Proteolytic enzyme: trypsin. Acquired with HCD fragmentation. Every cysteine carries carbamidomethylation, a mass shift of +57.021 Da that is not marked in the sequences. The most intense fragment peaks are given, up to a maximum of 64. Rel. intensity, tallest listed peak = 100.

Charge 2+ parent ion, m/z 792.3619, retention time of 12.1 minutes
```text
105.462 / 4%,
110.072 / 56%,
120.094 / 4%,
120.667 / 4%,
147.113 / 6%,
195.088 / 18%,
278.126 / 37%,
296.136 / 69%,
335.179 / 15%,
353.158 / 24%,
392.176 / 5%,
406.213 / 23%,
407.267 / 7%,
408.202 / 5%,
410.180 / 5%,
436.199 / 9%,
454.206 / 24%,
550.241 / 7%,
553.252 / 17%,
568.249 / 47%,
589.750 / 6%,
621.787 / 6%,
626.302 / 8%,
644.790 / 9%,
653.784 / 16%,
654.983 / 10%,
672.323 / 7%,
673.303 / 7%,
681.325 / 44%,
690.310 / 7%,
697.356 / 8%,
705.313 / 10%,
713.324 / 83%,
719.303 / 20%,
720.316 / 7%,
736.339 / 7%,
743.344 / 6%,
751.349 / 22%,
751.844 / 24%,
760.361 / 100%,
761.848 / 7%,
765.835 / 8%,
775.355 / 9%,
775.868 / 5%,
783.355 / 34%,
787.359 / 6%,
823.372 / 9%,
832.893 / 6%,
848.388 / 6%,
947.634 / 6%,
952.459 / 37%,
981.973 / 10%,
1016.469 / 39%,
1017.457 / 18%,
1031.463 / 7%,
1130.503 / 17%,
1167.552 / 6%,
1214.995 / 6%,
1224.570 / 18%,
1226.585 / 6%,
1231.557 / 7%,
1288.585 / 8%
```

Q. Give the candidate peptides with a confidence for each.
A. SAHGTNPASAHM(ox)AGMK (0.99)

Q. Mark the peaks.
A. imm. H 110.07 | y1 147.11 | int. HG 195.09 | b3-H2O 278.13 | b3 296.14 | y3 335.18 | b4 353.16 | y4 406.21 | int. HGTN 410.18 | b5-H2O 436.20 | b5 454.21 | b6-H2O 550.24 | y5 553.25 | b6 568.25 | b12 2+ 589.75 | y13 2+ 644.79 | b14 2+ 653.78 | y14-CH4SO 2+ 681.33 | y6 690.31 | y14 2+ 713.32 | b15 2+ 719.30 | b8 736.34 | precursor-CH4SO 2+ 760.36 | precursor-H2O 2+ 783.36 | b9 823.37 | y8 848.39 | y10 1016.47 | b11 1031.46 | y11 1130.50 | y12 1231.56 | y13 1288.59

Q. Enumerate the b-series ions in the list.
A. b3, b4, b5, b6, b8, b9, b11, b12, b14 and b15.

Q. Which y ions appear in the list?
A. y1, y3, y4, y5, y6, y8, y10, y11, y12, y13 and y14.

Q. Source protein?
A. Glycine dehydrogenase (decarboxylating), mitochondrial (GLDC, P23378), residues 649 to 664.